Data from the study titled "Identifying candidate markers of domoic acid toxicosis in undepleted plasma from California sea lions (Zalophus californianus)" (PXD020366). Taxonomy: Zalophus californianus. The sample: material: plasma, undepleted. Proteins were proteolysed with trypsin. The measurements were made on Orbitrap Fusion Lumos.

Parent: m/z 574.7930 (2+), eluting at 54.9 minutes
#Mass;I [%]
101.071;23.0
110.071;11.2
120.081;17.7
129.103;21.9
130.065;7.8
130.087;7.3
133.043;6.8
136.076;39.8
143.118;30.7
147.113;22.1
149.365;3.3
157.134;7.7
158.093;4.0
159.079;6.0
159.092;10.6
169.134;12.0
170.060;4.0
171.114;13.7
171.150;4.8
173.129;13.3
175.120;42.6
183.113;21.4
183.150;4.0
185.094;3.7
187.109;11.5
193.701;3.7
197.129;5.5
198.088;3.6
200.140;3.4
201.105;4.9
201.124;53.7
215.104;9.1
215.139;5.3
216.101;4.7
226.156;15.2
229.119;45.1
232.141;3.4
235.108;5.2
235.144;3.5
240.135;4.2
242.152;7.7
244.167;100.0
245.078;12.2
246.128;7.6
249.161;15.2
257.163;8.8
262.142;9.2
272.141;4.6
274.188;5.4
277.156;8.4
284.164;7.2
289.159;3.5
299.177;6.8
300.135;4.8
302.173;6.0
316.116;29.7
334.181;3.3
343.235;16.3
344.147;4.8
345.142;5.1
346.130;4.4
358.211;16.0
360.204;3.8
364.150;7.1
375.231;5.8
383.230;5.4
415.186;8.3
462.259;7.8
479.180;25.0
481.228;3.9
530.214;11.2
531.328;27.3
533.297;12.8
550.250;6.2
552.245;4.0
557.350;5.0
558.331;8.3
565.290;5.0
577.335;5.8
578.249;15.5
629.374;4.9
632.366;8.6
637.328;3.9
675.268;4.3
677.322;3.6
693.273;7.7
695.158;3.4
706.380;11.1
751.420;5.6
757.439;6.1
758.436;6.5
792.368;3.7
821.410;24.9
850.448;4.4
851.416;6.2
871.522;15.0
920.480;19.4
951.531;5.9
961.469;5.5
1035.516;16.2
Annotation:
129.103	y1-H2O
130.087	y1-NH3
136.076	imm. Y
147.113	y1
201.124	a2
226.156	y2-H2O
229.119	b2
244.167	y2
316.116	int. DEA
334.181	int. AYV
343.235	y3
344.147	int. VDE
364.150	int. EAY
415.186	int. VDEA
479.180	int. DEAY
577.335	y5
706.380	y6
821.410	y7
920.480	y8
1035.516	y9
Best candidate: LDVDEAYVPK
Conf.: 0.99
Molecular formula: C52H81N11O18
Calculated monoisotopic mass: 1147.5761 Da
Precursor error: -4.1 ppm
Matched intensity: 42%
Cleavages seen: 8 of 9
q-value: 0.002
Organism: Zalophus californianus
Order taken from the database: A6-Y7